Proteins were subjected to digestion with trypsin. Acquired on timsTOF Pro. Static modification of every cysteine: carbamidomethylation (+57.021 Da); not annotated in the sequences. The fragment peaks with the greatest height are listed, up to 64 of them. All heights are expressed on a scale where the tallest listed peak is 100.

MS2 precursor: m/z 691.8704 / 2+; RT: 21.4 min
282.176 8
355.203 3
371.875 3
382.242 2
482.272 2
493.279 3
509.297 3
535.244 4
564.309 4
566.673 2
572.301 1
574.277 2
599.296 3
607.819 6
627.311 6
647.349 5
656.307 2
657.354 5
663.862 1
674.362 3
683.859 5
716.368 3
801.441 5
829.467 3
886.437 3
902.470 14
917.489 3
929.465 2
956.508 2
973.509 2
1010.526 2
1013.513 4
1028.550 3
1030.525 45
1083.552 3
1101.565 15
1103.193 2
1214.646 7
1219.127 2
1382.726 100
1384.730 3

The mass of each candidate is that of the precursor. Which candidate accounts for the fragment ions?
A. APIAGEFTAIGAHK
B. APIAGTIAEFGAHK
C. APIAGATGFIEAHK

Select C (APIAGATGFIEAHK). Count of matched b and y ions: 8 for A, 8 for B and 10 for C.

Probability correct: 99%
Peak labels: y_10 at 1030.525; y_11 at 1101.565; y_8 at 902.470; b_3 at 282.176; y_12 at 1214.646; y_12^2 at 607.819; y_13-H2O^2 at 647.349; y_7 at 801.441; y_10-NH3 at 1013.513; b_7-H2O at 564.309; b_11 at 1028.550; y_3 at 355.203; y_11-H2O at 1083.552; b_11-H2O at 1010.526; y_9 at 973.509